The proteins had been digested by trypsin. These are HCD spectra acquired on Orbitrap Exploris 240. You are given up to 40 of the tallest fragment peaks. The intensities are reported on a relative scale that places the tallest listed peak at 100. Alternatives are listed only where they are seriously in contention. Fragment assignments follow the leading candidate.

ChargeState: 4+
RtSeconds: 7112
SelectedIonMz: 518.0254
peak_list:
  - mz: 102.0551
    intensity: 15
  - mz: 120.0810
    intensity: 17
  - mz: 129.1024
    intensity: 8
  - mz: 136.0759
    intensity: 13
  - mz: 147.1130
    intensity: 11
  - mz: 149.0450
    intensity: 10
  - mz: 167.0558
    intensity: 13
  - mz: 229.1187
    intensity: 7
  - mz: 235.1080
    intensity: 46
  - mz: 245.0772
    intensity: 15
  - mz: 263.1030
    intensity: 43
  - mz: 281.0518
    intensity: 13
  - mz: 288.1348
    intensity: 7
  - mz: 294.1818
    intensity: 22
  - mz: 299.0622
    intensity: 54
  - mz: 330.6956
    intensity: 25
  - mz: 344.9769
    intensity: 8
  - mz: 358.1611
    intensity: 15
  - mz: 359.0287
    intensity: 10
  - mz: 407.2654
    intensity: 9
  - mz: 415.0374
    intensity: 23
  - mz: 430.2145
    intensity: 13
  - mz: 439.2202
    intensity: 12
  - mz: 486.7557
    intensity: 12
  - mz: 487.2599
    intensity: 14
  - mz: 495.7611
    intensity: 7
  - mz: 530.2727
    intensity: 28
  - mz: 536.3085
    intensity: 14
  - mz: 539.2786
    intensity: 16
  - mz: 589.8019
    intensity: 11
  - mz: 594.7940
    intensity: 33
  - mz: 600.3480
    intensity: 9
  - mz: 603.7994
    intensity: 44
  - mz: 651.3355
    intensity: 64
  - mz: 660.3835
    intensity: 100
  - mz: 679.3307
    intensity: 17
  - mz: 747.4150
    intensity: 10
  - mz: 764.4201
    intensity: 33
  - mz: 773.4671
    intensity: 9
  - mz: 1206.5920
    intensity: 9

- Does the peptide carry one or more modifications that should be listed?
  No, there is none to report.

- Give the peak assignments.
  102.0551	imm E
120.0810	imm F
129.1024	y1-H2O
136.0759	imm Y
147.1130	y1
229.1187	int(EV)
235.1080	b2
245.0772	int(DE)
294.1818	y2
358.1611	int(IDE)
407.2654	y3
430.2145	b8-H2O^2+
439.2202	b8^2+
486.7557	b9-H2O^2+
487.2599	b9-H2O^2+ iso1
495.7611	b9^2+
530.2727	b10-H2O^2+
536.3085	y4
539.2786	b10^2+
594.7940	b11-H2O^2+
603.7994	b11^2+
651.3355	y5
679.3307	b6
764.4201	y6
1206.5920	b11

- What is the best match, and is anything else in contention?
  YAVHAHPTLSEVIDELFK (secure)

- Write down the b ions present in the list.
  b2, b6, b8, b9, b10 and b11.

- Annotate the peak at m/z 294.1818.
  The ion observed at m/z 294.1818 is y2. It represents the last 2 residues (FK), charge 1+.